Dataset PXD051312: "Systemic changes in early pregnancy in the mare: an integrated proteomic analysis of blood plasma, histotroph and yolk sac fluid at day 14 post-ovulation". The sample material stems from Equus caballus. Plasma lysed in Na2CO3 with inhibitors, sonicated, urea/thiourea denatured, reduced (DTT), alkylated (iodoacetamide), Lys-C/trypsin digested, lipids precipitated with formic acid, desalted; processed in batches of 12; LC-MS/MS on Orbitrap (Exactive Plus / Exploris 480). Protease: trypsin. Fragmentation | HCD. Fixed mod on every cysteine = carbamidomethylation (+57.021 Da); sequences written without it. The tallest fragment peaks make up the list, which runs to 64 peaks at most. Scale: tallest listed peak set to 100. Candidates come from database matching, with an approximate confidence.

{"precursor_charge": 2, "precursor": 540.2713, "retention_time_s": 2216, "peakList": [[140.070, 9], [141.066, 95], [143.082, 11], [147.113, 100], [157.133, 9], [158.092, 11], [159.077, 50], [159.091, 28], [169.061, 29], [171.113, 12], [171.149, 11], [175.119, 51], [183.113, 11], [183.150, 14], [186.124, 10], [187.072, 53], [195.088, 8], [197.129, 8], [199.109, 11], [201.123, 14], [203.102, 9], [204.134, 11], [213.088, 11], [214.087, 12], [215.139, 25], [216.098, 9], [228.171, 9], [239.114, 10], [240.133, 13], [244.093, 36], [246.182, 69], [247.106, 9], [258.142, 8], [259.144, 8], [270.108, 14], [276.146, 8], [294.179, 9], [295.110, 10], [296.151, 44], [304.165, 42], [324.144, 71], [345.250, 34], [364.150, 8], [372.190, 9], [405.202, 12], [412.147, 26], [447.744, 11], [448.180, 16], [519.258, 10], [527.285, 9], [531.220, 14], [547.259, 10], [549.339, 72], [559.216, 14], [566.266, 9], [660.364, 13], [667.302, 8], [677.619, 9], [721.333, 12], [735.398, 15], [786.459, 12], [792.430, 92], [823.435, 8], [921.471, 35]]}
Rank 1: GTEGGEGFVVK [high]
Elemental formula: C47H74N12O17
Share of listed intensity explained: 53%
Protein: Heteroous nuclear ribonucleoprotein H1 (HNRNPH1, F7C113)
Specificity: one end was not made by the enzyme
Residues whose order the peaks leave open: G1-T2, G5-E6, G7-F8
Peak identities: b2-H2O = 141.066, y1 = 147.113, b2 = 159.077, int. EG-H2O = 169.061, int. EG = 187.072, y2-H2O = 228.171, int. EGG = 244.093, y2 = 246.182, b3-H2O = 270.108, int. GFV = 304.165, y3 = 345.250, y5 = 549.339, y6-H2O = 660.364, y7 = 735.398, y8 = 792.430, y9 = 921.471